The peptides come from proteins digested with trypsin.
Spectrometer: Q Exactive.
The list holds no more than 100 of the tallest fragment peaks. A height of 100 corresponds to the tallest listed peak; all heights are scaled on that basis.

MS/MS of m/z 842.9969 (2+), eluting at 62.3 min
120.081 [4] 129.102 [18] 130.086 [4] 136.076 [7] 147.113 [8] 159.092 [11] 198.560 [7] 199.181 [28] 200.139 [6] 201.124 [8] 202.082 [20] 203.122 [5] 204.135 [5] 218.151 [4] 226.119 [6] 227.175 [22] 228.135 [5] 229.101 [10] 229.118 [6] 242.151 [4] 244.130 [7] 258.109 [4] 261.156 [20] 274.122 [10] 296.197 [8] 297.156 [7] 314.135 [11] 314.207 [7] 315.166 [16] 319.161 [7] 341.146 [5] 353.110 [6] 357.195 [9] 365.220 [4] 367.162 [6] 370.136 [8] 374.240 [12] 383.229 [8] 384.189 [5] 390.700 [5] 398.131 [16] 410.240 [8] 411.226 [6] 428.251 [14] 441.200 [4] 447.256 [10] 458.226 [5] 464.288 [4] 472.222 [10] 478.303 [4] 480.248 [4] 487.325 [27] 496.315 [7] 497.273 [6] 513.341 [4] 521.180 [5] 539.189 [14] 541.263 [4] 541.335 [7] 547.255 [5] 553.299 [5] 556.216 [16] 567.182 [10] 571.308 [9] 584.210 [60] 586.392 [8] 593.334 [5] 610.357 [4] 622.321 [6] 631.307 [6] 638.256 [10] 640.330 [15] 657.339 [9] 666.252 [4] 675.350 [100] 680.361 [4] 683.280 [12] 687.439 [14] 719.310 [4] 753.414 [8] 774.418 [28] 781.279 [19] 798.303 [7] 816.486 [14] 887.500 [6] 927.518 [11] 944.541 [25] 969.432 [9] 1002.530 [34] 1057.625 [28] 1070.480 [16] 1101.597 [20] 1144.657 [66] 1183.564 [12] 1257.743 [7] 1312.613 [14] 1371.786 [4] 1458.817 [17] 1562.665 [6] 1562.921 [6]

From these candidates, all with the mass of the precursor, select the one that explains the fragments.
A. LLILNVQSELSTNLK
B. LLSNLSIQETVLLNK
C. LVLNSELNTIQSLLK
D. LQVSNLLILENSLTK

Option B. Series b and y, matched ions: 4 for A, 17 for B, 1 for C and 4 for D.

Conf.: 99%
Ions assigned:
y(1): 147.113
y(2): 261.156
y(3): 374.240
y(4): 487.325
y(5): 586.392
y(6): 687.439
y(7): 816.486
y(8): 944.541
y(9): 1057.625
y(10): 1144.657
y(11): 1257.743
y(12): 1371.786
y(13): 1458.817
b(2): 227.175
b(3): 314.207
b(4): 428.251
b(5): 541.335
y(1)-H2O: 129.102
y(1)-NH3: 130.086
y(2)-NH3: 244.130
y(8)-NH3: 927.518
b(3)-H2O: 296.197
b(4)-H2O: 410.240
b(4)-NH3: 411.226
b(6)-H2O: 610.357
a(2): 199.181
a(5): 513.341
LSN-H2O internal: 297.156
LSN internal: 315.166
SIQE internal: 458.226